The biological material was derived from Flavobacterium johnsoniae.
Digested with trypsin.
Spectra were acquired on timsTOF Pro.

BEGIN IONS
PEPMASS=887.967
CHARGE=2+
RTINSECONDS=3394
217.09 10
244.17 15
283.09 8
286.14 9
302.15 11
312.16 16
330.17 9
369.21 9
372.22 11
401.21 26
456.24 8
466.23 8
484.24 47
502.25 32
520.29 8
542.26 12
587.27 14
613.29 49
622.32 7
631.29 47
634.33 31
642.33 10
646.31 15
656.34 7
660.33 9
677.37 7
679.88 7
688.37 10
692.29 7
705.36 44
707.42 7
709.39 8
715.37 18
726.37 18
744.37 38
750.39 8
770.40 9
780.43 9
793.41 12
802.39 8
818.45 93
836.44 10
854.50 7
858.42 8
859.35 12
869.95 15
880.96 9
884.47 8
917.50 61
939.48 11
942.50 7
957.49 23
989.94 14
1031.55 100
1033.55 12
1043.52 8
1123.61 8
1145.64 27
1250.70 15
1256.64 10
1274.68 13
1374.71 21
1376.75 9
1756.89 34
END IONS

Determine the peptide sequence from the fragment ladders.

The precursor at m/z 887.967 with charge 2+ has a neutral mass of 1773.919 Da.

y ladder, starting at 19.018 for water plus a proton, read from the C-terminus:
y2 244.17: +225.15 = a mass that would fit K + P
y3 372.22: +128.05 = Q
y5 634.33: +262.11 = a mass that would fit D + F
y6 705.36: +71.03 = A
y7 818.45: +113.09 = L/I
y9 1031.55: +213.10 = a mass that would fit N + V
y(n) 1374.71: +343.16 = a stretch that the mass alone does not identify
Last y ion to MH+: 400.22 = a stretch that the mass alone does not identify

b series, read from the N-terminus, starting from a proton (1.007):
b(n) 330.17: +329.16 = a stretch that the mass alone does not identify
b(n) 401.21: +71.04 = A
b(n) 502.25: +101.04 = T
b(n) 631.29: +129.04 = E
b(n) 744.37: +113.08 = L/I
b(n) 858.42: +114.05 = N
b(n) 957.49: +99.07 = V
b(n) 1256.64: +299.15 = a mass that would fit L/I + W

From b 1256.64, y 634.33 and the neutral mass: 115.04 = D
From b 1256.64, y 372.22 and the neutral mass: 147.07 = F

Reading, N- to C-terminus: <gap 329.16>ATELNVLADFQ<gap 225.15> (unresolved stretches are given as masses). Mass does not tell L from I, so L stands for either.

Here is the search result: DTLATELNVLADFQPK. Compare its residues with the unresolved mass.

DTL accounts for the 329.16 gap (calc. 329.159).
PK accounts for the 225.15 gap (calc. 225.148).
Its calculated mass is 1773.915 Da, and the precursor gives 1773.919.

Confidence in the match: near certain
Peak identities: 244.17 is y2+ | 312.16 is b3-H2O+ | 330.17 is b3+ | 372.22 is y3+ | 401.21 is b4+ | 456.24 is int. ELNV | 484.24 is b5-H2O+ | 502.25 is b5+ | 613.29 is b6-H2O+ | 631.29 is b6+ | 634.33 is y5+ | 705.36 is y6+ | 726.37 is b7-H2O+ | 744.37 is b7+ | 818.45 is y7+ | 858.42 is b8+ | 917.50 is y8+ | 939.48 is b9-H2O+ | 957.49 is b9+ | 1031.55 is y9+ | 1123.61 is b11-H2O+ | 1256.64 is b12+ | 1374.71 is y12+